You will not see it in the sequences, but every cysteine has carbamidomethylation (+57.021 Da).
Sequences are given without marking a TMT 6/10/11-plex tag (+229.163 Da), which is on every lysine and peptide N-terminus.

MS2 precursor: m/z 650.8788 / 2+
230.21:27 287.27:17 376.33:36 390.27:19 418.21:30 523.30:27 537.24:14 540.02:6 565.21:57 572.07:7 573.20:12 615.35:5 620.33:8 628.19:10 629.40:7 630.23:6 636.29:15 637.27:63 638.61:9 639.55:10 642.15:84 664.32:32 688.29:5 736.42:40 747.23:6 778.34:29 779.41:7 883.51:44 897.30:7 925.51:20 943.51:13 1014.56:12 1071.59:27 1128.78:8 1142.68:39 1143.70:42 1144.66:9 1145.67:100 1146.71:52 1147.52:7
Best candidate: GMFVNFK (confident, 99%)
PTMs: only the fixed ones; Precursor mass error: +1.2 ppm; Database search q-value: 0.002; From protein: Glycine--tRNA ligase 1 (PAPYR_6672, A0ABQ8UJW9); Protein positions: 23-29; Protein's organism: Paratrimastix pyriformis; Neutral mass: 1299.743 Da; Specificity: one end was not made by the enzyme; Order not shown by the fragments: none
Marked peaks: 287.27 = b1 | 376.33 = y1 | 390.27 = a2 | 418.21 = b2 | 523.30 = y2 | 537.24 = a3 | 565.21 = b3 | 620.33 = y3-NH3 | 637.27 = y3 | 642.15 = parent-H2O^2 | 664.32 = b4 | 736.42 = y4 | 778.34 = b5 | 779.41 = b5 13C | 883.51 = y5 | 925.51 = b6 | 1014.56 = y6

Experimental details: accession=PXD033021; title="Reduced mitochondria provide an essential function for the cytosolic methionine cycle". The sample originates from Paratrimastix pyriformis. The sample: material: cells; tmt channels: differential centrifugation subcellular fractions (LOPIT). Proteins were proteolysed with trypsin. MS2 spectra: CID, acquired on Orbitrap Fusion. Fragments were measured at unit resolution, so match them within 0.5 m/z.